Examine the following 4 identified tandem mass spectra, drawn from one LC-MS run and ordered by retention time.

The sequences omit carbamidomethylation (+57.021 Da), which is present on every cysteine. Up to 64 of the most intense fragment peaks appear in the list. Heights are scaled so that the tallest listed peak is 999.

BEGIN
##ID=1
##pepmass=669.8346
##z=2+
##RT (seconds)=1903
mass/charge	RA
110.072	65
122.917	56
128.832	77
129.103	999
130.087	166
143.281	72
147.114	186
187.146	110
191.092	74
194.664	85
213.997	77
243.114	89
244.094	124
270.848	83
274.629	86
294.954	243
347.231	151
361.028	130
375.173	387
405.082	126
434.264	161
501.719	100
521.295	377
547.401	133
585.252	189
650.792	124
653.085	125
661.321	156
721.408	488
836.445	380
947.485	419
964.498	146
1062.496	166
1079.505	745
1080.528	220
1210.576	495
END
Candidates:
* KMDQDSLSSSLK (very high)
Elemental formula: C54H95N15O22S
Order not fixed by the main ion series: M2-D3, S6-L7, S10-L11
Ions assigned: 147.114 = y1 +K, 347.231 = y3 +SL, 434.264 = y4 +S, 521.295 = y5 +S, 721.408 = y7 +SL, 836.445 = y8 +D, 964.498 = y9 +Q, 1210.576 = y11 +MD, 375.173 = b3 +KMD, 129.103 = y1-H2O, 130.087 = y1-NH3, 947.485 = y9-NH3, 1062.496 = y10-NH3, 243.114 = b2-NH3, 661.321 = p-NH3^2, 244.094 = internal-DQ

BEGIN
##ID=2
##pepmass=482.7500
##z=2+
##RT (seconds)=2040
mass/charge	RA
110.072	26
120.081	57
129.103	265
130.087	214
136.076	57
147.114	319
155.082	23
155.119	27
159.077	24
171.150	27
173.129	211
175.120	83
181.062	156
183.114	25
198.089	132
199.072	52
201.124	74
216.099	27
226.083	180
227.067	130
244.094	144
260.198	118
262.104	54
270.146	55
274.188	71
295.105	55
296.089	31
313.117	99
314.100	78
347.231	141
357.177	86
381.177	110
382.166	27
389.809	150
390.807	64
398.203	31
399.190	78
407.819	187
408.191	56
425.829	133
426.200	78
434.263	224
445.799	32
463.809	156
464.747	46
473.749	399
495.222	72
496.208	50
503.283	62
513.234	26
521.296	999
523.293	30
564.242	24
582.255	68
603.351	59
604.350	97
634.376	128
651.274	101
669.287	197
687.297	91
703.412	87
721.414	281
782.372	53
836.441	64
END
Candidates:
* QDSLSSSLK (high)
Elemental formula: C39H69N11O17
Order not fixed by the main ion series: none
Ions assigned: 147.114 = y1 +K, 260.198 = y2 +L, 347.231 = y3 +S, 434.263 = y4 +S, 521.296 = y5 +S, 634.376 = y6 +L, 721.414 = y7 +S, 836.441 = y8 +D, 244.094 = b2 +QD, 129.103 = y1-H2O, 130.087 = y1-NH3, 503.283 = y5-H2O, 226.083 = b2-H2O, 227.067 = b2-NH3, 313.117 = b3-H2O, 314.100 = b3-NH3, 426.200 = b4-H2O, 513.234 = b5-H2O, 687.297 = b7-H2O, 216.099 = a2, 473.749 = p-H2O^2, 173.129 = internal-SL-CO, 183.114 = internal-SL-H2O, 201.124 = internal-SL, 262.104 = internal-SSS

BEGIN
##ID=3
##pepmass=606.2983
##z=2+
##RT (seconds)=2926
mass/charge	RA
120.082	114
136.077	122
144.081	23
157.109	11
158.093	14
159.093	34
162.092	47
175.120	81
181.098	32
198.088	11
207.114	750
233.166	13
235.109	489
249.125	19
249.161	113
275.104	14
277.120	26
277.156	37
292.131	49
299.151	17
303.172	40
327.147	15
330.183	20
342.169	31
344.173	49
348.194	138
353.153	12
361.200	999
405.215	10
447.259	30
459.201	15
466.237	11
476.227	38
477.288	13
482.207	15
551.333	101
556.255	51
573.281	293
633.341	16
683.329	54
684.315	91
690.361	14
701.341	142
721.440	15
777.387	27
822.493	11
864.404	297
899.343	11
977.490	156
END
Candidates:
* SFLYQPDWR (very high)
Elemental formula: C58H78N14O15
Order not fixed by the main ion series: S1-F2
Ions assigned: 175.120 = y1 +R, 361.200 = y2 +W, 476.227 = y3 +D, 573.281 = y4 +P, 701.341 = y5 +Q, 864.404 = y6 +Y, 977.490 = y7 +L, 235.109 = b2 +SF, 348.194 = b3 +L, 157.109 = y1-H2O, 158.093 = y1-NH3, 344.173 = y2-NH3, 459.201 = y3-NH3, 556.255 = y4-NH3, 683.329 = y5-H2O, 684.315 = y5-NH3, 342.169 = y5-H2O^2, 330.183 = b3-H2O, 207.114 = a2, 249.161 = internal-LY-CO, 277.156 = internal-LY, 292.131 = internal-YQ, 405.215 = internal-LYQ, 120.082 = imm. F, 136.077 = imm. Y, 159.093 = imm. W

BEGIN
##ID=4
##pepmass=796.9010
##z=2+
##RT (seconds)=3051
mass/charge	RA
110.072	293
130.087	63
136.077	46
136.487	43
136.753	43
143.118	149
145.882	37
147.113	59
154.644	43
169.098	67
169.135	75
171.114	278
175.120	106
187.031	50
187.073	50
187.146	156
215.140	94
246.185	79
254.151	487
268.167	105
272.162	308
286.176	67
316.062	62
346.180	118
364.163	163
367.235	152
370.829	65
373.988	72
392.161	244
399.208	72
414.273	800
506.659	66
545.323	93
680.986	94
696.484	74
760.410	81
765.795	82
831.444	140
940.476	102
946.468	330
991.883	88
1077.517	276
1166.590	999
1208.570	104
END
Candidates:
* AVTLMMDATNMPAVK (very high)
Elemental formula: C67H117N17O21S3
Order not fixed by the main ion series: A1-V2, T9-N10, P12-A13
Ions assigned: 147.113 = y1 +K, 246.185 = y2 +V, 414.273 = y4 +PA, 545.323 = y5 +M, 760.410 = y7 +TN, 831.444 = y8 +A, 946.468 = y9 +D, 1077.517 = y10 +M, 1208.570 = y11 +M, 171.114 = b2 +AV, 272.162 = b3 +T, 130.087 = y1-NH3, 254.151 = b3-H2O, 367.235 = b4-H2O, 143.118 = a2, 169.098 = internal-PA, 187.073 = internal-DA, 187.146 = internal-TL-CO, 215.140 = internal-TL, 268.167 = internal-PAV, 346.180 = internal-TLM, 399.208 = internal-MPAV

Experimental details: Sample organism: Homo sapiens. Tandem mass spectra were obtained by HCD.